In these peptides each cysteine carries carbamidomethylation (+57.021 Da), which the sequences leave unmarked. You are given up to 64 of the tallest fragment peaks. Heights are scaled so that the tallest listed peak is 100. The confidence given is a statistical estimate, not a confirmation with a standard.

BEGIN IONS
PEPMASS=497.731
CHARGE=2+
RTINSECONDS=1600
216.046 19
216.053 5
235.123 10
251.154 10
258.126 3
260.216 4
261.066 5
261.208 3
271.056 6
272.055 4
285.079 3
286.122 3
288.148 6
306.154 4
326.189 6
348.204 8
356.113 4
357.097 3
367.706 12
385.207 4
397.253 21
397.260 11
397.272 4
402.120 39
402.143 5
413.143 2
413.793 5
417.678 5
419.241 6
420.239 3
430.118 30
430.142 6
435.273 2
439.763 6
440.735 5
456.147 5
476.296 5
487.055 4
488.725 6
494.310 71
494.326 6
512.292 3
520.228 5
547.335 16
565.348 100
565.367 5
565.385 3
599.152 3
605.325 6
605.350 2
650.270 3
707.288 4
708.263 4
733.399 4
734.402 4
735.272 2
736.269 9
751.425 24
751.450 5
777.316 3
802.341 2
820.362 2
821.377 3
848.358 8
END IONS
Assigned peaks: 397.253 y3, 494.310 y4, 565.348 y5, 751.425 y6, 430.118 b2, 735.272 b5, 848.358 b6, 476.296 y4-H2O, 734.402 y6-NH3, 367.706 y6-NH3++, 216.046 a1, 402.120 a2, 820.362 a6, 488.725 precursor-H2O++, 258.126 internal-WA, 348.204 internal-PHI, 419.241 internal-APHI
Leading candidate: Y(ph)WAPHIK
Confidence in the match: firm, 99%
Next best: none
PTMs: phosphorylation on Y1
Formula: C46H64N11O12P
Theoretical neutral mass: 993.4474 Da
Share of listed intensity explained: 61%
Backbone bonds with an ion: 6 of 6
Protein: RNA helicase aquarius (AQR, O60306)
Residues: 30-36
Taxon: Homo sapiens
Neutral mass: 993.447 Da
Stretches of unproven order: none

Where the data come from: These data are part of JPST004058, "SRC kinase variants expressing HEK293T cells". Derived from Homo sapiens. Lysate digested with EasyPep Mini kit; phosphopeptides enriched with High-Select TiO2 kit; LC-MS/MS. The sample: strain: HEK293T; material: cell lysate; extract: TiO2 phosphopeptide enrichment. The peptides come from proteins digested with trypsin.